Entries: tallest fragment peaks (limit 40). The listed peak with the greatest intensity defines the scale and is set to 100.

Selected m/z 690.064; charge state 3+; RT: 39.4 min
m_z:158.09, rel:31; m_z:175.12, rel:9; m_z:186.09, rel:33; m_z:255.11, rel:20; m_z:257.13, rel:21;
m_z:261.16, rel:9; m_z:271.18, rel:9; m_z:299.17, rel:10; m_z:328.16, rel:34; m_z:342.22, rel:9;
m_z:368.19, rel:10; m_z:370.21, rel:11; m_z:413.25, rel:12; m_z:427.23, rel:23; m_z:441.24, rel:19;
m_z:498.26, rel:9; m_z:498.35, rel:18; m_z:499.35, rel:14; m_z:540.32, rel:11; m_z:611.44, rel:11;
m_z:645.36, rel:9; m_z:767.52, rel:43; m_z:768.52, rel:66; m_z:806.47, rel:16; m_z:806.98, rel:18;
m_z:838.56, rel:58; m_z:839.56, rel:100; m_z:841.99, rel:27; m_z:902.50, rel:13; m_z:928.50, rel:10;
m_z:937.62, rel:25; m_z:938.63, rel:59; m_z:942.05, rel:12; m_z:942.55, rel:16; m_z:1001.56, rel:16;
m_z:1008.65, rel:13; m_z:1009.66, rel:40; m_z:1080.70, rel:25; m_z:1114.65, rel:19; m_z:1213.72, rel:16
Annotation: 261.16: y3 +GGK | 645.36: y7 | 902.50: y9 +EK | 1001.56: y10 +V | 1114.65: y11 +L | 1213.72: y12 +V | 806.47: y16²⁺ | 841.99: y17²⁺ +A | 942.05: y19²⁺ +SI | 186.09: b2 +NA | 255.11: b3-H2O | 368.19: b4-H2O | 158.09: a2 | 806.98: y16²⁺ 13C | 942.55: y19²⁺ 13C
Candidate: NASIAGLEVVLVEKGDVLGGK [probable, 90%]
PTMs: none; Formula: C91H158N24O30; Calculated mass: 2067.1576 Da; Intensity explained: 29%; Bonds covered: 9 of 20; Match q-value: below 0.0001; Taxon: Nitratidesulfovibrio vulgaris; Stretches of unproven order: N1-A2, S3-I4, G6-V9, E13-K14, G15-L18, G19-K21
Further peaks fit a co-eluting peptide: IGGAAAVAGVIPLLR, charge 2, m/z 689.44; its peaks: 175.12: y1 | 299.17: b4 | 370.21: b5 | 441.24: b6 | 540.32: b7 | 767.52: y7 | 838.56: y8 | 937.62: y9 | 1008.65: y10

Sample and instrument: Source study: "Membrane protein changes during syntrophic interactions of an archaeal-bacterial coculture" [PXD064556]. Species listed for the study: Nitratidesulfovibrio vulgaris str. Hildenborough and Methanococcus maripaludis S2. The sample: material: whole cells; medium: CCMA medium, anaerobic, 37 °C; time: stationary phase. Digestion was done with trypsin. Instrument: Orbitrap Exploris 480, HCD.